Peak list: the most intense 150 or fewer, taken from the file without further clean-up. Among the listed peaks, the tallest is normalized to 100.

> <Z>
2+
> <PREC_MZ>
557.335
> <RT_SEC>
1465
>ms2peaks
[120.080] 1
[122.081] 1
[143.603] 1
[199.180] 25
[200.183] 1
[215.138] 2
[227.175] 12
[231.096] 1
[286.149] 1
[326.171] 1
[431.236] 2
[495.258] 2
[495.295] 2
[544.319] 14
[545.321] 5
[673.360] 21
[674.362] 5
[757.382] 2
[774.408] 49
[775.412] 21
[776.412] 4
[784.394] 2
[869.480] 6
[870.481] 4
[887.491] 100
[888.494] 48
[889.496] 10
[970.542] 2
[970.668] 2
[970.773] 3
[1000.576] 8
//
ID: IILTEIQQR
Estimated confidence: secure
PTMs: none | Cleavages seen: 6 of 8 | Protein match: Uncharacterized protein (SS50377_10281, V6M011) | Residues: 175-183 | Precursor neutral mass: 1112.655 Da
Peak assignments: y(3) (431.24), y(4) (544.32), y(5) (673.36), y(6) (774.41), y(7) (887.49), y(8) (1000.58), b(2) (227.18), y(2)-NH3 (286.15), y(6)-NH3 (757.38), y(7)-H2O (869.48), a(2) (199.18), LT internal (215.14), TE internal (231.10), a(2) isotope (200.18), y(4) isotope (545.32), y(5) isotope (674.36), y(6) isotope (775.41), y(6) 2nd isotope (776.41), y(7)-H2O isotope (870.48), y(7) isotope (888.49), y(7) 2nd isotope (889.50)

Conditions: Organism: Spironucleus salmonicida. Recorded for this sample: extract: native anti-HA co-immunoprecipitation eluate. The proteins had been digested by trypsin. Acquisition instrument: Orbitrap Fusion Lumos.